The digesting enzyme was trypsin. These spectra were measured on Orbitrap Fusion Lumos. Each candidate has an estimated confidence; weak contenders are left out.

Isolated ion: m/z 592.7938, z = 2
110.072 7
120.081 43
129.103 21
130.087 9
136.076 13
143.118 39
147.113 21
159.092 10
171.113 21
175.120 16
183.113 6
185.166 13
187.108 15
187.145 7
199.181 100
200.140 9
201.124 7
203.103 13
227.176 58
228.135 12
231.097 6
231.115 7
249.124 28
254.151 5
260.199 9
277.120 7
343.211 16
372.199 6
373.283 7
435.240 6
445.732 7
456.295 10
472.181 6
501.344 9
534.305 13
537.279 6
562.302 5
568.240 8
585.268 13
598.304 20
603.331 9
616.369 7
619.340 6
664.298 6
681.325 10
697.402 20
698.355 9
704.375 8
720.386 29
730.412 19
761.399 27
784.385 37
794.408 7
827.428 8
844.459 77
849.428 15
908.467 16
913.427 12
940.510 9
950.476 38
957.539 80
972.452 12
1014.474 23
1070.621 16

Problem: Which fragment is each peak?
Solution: 143.118 -> a2, 950.476 -> y7-64, 784.385 -> y5, 720.386 -> y5-64, 1014.474 -> y7, 171.113 -> b2, 598.304 -> y4, 175.120 -> y1, 849.428 -> y6-64, 136.076 -> imm. Y, 534.305 -> y4-64, 913.427 -> y6, 159.092 -> imm. W, 435.240 -> y3, 254.151 -> b3-18

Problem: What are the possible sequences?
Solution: AVTEWYM(ox)LR (prob. 0.99)

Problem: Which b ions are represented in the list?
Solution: b2.

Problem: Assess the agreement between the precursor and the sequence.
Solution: Calculated m/z 592.7921 implies an error of +2.9 ppm.

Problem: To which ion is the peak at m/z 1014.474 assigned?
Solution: m/z 1014.474, ion y7, the last 7 residues (TEWYMLR), charge 1+.